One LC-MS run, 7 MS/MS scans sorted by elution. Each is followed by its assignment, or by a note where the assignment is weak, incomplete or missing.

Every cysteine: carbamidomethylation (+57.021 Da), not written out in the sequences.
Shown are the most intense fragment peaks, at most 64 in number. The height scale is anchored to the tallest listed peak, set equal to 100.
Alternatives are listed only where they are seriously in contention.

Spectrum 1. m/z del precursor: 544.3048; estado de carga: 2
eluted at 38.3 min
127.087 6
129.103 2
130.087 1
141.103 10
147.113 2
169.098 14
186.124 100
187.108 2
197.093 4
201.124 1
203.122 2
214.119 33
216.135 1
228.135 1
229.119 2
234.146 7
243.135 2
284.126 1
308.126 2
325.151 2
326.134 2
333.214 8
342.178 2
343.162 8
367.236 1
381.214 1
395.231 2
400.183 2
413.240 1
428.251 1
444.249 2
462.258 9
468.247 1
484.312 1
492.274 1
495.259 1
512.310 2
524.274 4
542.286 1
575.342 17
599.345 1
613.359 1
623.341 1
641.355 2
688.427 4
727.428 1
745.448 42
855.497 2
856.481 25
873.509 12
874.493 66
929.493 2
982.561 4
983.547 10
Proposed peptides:
1. NVQ[Deamidated]GILEVSK (strong, 90%)
2. N[Deamidated]VQGILEVSK (very weak, 5%)
Too few site-determining ions to place the modification firmly.
Monoisotopic mass: 1086.5921 Da
Precursor mass error: +2.7 ppm
Cleavages seen: 8 of 9
Organism: Homo sapiens
Fragment matches (first sequence): y1-H2O+ = 129.10, y1-NH3+ = 130.09, y1+ = 147.11, int VS-H2O = 169.10, a2+ = 186.12, int VS = 187.11, b2-NH3+ = 197.09, int VQ[Deamidated]-CO = 201.12, b2+ = 214.12, y2-H2O+ = 216.14, int VQ[Deamidated] = 229.12, y2+ = 234.15, int LE = 243.14, b3-H2O+ = 325.15, b3-NH3+ = 326.13, y3+ = 333.21, b3+ = 343.16, b4+ = 400.18, int Q[Deamidated]GIL = 413.24, y4-H2O+ = 444.25, y4+ = 462.26, b5-H2O+ = 495.26, y5+ = 575.34, y6+ = 688.43, y7+ = 745.45, y8-H2O+ = 856.48, y8+ = 874.49

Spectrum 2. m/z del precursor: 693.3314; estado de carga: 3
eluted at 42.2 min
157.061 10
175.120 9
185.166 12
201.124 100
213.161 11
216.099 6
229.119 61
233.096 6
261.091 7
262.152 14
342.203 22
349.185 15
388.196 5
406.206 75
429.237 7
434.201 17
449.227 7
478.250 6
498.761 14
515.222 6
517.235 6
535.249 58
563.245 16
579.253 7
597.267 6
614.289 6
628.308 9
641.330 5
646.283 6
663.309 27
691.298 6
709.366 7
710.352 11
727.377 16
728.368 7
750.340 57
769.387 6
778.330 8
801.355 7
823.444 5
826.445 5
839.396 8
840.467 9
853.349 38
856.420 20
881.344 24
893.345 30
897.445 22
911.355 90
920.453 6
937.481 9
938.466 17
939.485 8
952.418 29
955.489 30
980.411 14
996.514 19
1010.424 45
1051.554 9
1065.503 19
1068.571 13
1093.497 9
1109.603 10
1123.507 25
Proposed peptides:
1. DILSNGQQVLVCSQ[Deamidated]EGSSR (very strong, 99%)
Monoisotopic mass: 2076.9746 Da
Precursor mass error: -1.1 ppm
Cleavages seen: 12 of 18
Organism: Homo sapiens
Fragment matches: y1+ = 175.12, int VL-CO = 185.17, a2+ = 201.12, int VL = 213.16, b2+ = 229.12, y2+ = 262.15, b3+ = 342.20, y3+ = 349.19, y4-H2O+ = 388.20, y4+ = 406.21, b4+ = 429.24, y5-H2O+ = 517.24, y5+ = 535.25, y6-H2O+ = 646.28, b7-H2O+ = 710.35, b8-NH3+ = 839.40, b8+ = 856.42, y8-H2O+ = 893.35, y8+ = 911.36, b9-H2O+ = 937.48, b9-NH3+ = 938.47, b9+ = 955.49, y9+ = 1010.42, b10-NH3+ = 1051.55, b10+ = 1068.57, y10+ = 1123.51

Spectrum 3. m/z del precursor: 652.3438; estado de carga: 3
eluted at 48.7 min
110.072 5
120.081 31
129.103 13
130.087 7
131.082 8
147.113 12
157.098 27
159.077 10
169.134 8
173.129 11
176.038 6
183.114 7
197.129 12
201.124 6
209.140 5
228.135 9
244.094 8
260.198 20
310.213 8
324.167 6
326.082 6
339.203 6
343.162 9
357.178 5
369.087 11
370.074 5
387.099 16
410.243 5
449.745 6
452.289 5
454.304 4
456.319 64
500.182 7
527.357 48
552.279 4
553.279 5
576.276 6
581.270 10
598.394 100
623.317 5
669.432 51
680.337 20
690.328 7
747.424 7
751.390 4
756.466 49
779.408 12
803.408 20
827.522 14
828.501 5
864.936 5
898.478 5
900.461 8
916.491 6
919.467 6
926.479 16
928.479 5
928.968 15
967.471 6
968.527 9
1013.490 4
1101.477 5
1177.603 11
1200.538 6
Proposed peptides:
1. [Acetyl]-VGADLSHVFCASAAAPVIK (strong, 90%)
Monoisotopic mass: 1953.9982 Da
Precursor mass error: +5.8 ppm
Cleavages seen: 7 of 18
Organism: Homo sapiens
Fragment matches: immonium H = 110.07, immonium F = 120.08, y1-H2O+ = 129.10, y1-NH3+ = 130.09, int AS-CO = 131.08, y1+ = 147.11, int AS = 159.08, int PV-CO = 169.13, int LS-CO = 173.13, int LS-H2O = 183.11, int PV = 197.13, int LS = 201.12, int GAD = 244.09, y2+ = 260.20, int PVI = 310.21, int SHV = 324.17, int AAPV = 339.20, int GADL = 357.18, y4+ = 456.32, y5+ = 527.36, y6+ = 598.39, y7+ = 669.43, y8+ = 756.47, b8-H2O+ = 803.41

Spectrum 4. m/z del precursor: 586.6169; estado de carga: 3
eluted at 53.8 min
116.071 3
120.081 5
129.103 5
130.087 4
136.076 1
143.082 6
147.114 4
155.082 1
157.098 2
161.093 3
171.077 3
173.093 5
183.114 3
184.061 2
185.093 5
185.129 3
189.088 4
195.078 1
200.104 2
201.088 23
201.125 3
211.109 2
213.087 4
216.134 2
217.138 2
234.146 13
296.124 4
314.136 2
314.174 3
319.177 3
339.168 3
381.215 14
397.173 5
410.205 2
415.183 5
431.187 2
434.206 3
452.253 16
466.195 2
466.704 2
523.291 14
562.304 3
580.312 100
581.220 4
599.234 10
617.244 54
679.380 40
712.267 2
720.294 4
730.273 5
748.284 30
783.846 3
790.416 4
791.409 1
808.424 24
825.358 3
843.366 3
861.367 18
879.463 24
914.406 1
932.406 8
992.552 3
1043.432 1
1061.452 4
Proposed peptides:
1. [Acetyl]-STTTSDMIAEVGAAFSK (very strong, 99%)
Monoisotopic mass: 1756.8189 Da
Precursor mass error: +5.6 ppm
Cleavages seen: 10 of 16
Organism: Homo sapiens
Fragment matches: immonium F = 120.08, y1-H2O+ = 129.10, y1-NH3+ = 130.09, int AA = 143.08, y1+ = 147.11, int VG = 157.10, int TS-CO = 161.09, int TS-H2O = 171.08, int AE-CO = 173.09, int IA = 185.13, int TS = 189.09, int GAA = 200.10, int AE = 201.09, b2-H2O+ = 213.09, y2-H2O+ = 216.13, y2+ = 234.15, b3-H2O+ = 314.14, int IAE = 314.17, y3+ = 381.22, b4-H2O+ = 415.18, y4+ = 452.25, y5+ = 523.29, y6+ = 580.31, b6-H2O+ = 617.24, y7+ = 679.38, b7-H2O+ = 748.28, y8-H2O+ = 790.42, y8+ = 808.42, b8-H2O+ = 861.37, y9+ = 879.46, b9-H2O+ = 932.41, y10+ = 992.55, b10-H2O+ = 1061.45

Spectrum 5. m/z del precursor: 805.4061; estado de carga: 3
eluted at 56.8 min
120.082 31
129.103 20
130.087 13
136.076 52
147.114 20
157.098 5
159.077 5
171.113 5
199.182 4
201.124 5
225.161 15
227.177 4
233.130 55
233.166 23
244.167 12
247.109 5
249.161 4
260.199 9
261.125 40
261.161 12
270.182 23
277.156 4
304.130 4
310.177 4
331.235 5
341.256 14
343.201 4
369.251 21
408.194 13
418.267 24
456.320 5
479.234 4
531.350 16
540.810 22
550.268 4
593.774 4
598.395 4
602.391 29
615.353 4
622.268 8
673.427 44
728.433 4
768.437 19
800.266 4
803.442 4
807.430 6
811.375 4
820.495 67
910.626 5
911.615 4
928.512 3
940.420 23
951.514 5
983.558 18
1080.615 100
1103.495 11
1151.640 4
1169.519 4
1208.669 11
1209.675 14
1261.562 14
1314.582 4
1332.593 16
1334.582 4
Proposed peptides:
1. [Acetyl]-IGVVGGCQEYTGAPYFAAISALK (very strong, 99%)
Monoisotopic mass: 2413.1988 Da
Precursor mass error: -1.0 ppm
Cleavages seen: 12 of 22
Organism: Homo sapiens
Fragment matches: immonium F = 120.08, y1-H2O+ = 129.10, y1-NH3+ = 130.09, immonium Y = 136.08, y1+ = 147.11, int GV = 157.10, int TG = 159.08, y4-NH3++ = 201.12, int PY-CO = 233.13, y2+ = 260.20, int PY = 261.13, y3+ = 331.24, int AAIS = 343.20, int PYF = 408.19, y4+ = 418.27, int APYF = 479.23, y5+ = 531.35, y10++ = 540.81, int PYFAA = 550.27, y6+ = 602.39, y7+ = 673.43, y8+ = 820.50, y9+ = 983.56, y10+ = 1080.62, y11+ = 1151.64, y12+ = 1208.67, y12+ M+1 = 1209.68

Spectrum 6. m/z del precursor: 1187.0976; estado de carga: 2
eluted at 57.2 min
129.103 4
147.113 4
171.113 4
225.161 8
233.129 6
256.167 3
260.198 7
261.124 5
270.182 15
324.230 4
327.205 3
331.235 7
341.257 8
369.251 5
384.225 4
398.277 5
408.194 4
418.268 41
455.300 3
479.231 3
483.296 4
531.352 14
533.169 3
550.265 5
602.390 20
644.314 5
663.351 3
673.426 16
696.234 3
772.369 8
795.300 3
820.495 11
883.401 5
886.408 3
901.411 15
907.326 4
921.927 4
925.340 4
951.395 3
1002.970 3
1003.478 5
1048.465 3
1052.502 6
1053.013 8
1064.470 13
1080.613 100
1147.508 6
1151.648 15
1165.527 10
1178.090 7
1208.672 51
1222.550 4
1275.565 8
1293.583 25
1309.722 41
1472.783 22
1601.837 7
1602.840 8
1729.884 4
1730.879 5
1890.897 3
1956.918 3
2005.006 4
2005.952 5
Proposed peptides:
1. IGVVGGCQ[Deamidated]EYTGAPYFAAISALK (very strong, 99%)
Monoisotopic mass: 2372.1722 Da
Precursor mass error: +3.5 ppm
Cleavages seen: 19 of 22
Organism: Homo sapiens
Fragment matches: y1-H2O+ = 129.10, y1+ = 147.11, b2+ = 171.11, int PY-CO = 233.13, int GVV = 256.17, y2+ = 260.20, int PY = 261.12, b3+ = 270.18, y3+ = 331.24, a4+ = 341.26, b4+ = 369.25, int PYF = 408.19, y4+ = 418.27, a6+ = 455.30, int APYF = 479.23, b6+ = 483.30, y5+ = 531.35, int PYFAA = 550.27, y6+ = 602.39, int PYFAAI = 663.35, y7+ = 673.43, b8+ = 772.37, y8+ = 820.50, b9-H2O+ = 883.40, b9+ = 901.41, y19++ = 1002.97, y19++ M+1 = 1003.48, y20++ = 1052.50, b10+ = 1064.47, y10+ = 1080.61, b11-H2O+ = 1147.51, y11+ = 1151.65, b11+ = 1165.53, precursor-H2O++ = 1178.09, y12+ = 1208.67, b12+ = 1222.55, b13-H2O+ = 1275.57, b13+ = 1293.58, y13+ = 1309.72, y14+ = 1472.78, y15+ = 1601.84, y15+ M+1 = 1602.84, y16+ = 1730.88, y17+ = 1890.90

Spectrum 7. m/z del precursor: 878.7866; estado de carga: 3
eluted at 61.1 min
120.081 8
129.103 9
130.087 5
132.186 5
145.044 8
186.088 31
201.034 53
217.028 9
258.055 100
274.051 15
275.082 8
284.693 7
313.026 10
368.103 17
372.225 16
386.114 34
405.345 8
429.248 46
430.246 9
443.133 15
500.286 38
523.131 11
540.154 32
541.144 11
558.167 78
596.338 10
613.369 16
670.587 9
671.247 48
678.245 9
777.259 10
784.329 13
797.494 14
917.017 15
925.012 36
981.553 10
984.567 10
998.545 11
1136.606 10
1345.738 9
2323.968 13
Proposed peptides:
1. CGGQGDLLSGSLGVLVHWALLAGPQK via the M+1 peak (weak, 60%)
2. CGGQ[Deamidated]GDLLSGSLGVLVHWALLAGPQK (very weak, 30%)
The 1 Da shift has two readings: isotope or deamidation.
Organism: Homo sapiens
Fragment matches (first sequence): y1-H2O+ = 129.10, y1-NH3+ = 130.09, int GQ = 186.09, b3+ = 275.08, y3+ = 372.23, b4-NH3+ = 386.11, y4+ = 429.25, b5-NH3+ = 443.13, y5+ = 500.29, b6-NH3+ = 558.17, y6-NH3+ = 596.34, y6+ = 613.37, b7-NH3+ = 671.25, b8-NH3+ = 784.33, y8+ = 797.49, y18++ = 917.02

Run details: The specimen is from Homo sapiens. The proteins were cleaved with trypsin. Which fragmentation method? HCD.